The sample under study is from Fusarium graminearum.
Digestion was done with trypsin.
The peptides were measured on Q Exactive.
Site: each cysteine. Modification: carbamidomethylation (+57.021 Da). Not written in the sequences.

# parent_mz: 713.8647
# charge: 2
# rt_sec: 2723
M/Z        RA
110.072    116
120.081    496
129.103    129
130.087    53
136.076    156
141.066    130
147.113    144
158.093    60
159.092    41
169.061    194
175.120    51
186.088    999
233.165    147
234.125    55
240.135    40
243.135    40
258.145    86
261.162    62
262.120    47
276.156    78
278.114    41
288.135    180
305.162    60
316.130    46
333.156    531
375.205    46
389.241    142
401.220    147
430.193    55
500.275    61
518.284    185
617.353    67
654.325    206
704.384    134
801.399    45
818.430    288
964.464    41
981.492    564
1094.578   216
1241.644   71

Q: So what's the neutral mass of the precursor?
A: It is 1425.715 Da, since (m/z − 1.00728) × 2 gives that value.

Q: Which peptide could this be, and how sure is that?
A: ANFLYNSVELEK
Estimated confidence: very high

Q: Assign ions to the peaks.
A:
mz,ion
120.081,imm F
129.103,y1-H2O
130.087,y1-NH3
136.076,imm Y
147.113,y1
158.093,a2
169.061,b2-NH3
186.088,b2
233.165,int. FL-CO
234.125,int. NF-CO
243.135,int. EL
258.145,y2-H2O
261.162,int. FL
262.120,int. NF
276.156,y2
278.114,int. YN
305.162,a3
316.130,b3-NH3
333.156,b3
375.205,int. NFL
389.241,y3
430.193,int. NSVE
500.275,y4-H2O
518.284,y4
617.353,y5
704.384,y6
801.399,y7-NH3
818.430,y7
964.464,y8-NH3
981.492,y8
1094.578,y9
1241.644,y10

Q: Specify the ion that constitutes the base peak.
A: At m/z 186.088 the ion is b2, which denotes the first 2 residues (AN), charge 1+.

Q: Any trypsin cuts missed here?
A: No site was missed.

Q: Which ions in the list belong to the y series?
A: y1, y2, y3, y4, y5, y6, y7, y8, y9 and y10.

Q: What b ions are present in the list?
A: b2 and b3.